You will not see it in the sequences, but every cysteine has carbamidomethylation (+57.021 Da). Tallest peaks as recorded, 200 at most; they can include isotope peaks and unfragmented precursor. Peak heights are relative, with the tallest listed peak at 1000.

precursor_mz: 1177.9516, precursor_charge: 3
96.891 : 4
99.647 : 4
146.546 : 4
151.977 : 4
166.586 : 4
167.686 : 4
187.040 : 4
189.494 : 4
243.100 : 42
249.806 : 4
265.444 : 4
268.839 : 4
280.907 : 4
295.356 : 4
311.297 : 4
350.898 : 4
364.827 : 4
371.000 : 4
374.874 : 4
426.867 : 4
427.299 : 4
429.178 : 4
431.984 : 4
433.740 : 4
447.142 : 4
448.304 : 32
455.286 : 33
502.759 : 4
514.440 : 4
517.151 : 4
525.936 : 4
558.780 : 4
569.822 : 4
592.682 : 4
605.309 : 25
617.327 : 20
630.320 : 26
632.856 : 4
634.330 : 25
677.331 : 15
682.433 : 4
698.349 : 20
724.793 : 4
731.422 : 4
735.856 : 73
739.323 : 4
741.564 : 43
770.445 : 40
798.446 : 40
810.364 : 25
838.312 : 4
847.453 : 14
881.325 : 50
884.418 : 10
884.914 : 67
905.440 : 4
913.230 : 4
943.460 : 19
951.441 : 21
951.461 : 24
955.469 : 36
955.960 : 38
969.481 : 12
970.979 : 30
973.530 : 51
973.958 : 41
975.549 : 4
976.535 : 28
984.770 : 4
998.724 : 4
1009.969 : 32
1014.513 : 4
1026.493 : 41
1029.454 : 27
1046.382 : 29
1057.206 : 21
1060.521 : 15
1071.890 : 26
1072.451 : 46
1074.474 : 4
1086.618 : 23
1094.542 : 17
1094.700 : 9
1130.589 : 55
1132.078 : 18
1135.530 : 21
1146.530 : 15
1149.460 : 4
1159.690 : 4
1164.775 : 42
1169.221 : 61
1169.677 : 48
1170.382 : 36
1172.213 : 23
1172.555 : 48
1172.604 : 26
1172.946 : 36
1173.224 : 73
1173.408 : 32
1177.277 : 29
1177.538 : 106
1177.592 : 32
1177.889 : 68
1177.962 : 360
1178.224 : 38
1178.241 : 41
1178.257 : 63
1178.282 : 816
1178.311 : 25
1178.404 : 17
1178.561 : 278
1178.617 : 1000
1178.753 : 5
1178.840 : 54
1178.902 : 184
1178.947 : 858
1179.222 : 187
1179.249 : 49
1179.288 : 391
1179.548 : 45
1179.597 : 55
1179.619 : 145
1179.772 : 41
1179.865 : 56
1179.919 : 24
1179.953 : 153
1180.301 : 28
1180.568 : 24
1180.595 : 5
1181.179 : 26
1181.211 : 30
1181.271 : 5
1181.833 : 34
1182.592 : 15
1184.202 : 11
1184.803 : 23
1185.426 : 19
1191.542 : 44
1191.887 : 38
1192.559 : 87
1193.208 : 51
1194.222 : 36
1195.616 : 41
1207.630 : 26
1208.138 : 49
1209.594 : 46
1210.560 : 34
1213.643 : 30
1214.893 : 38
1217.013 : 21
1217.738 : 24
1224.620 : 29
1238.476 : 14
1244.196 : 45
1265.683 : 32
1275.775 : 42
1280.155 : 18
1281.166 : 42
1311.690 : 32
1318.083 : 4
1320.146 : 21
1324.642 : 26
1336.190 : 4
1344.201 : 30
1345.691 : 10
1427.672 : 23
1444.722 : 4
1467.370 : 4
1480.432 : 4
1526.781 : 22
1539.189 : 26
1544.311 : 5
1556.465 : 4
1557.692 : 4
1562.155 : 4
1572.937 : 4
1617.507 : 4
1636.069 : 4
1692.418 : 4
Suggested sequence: FSGASHGFIVGHICPEAAVGGPIALIQNGDIISVK
Certainty: about even
Next best: none
Measured neutral mass: 3530.833 Da
Interpreted peaks: y7 (731.422), b14++ (735.856), b17++ (884.418), b19++ (969.481), y9 (973.530), b21++ (1026.493), b11 (1060.521), y10 (1086.618), b26++ (1280.155), b27++ (1344.201)

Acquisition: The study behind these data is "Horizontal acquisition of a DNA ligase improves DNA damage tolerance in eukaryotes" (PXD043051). Sample species: Adineta vaga. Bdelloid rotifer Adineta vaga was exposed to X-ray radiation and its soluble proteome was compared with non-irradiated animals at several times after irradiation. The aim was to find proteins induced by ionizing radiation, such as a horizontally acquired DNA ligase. The sample: material: whole animal soluble protein extract. Digestion: trypsin. Acquired on timsTOF Pro.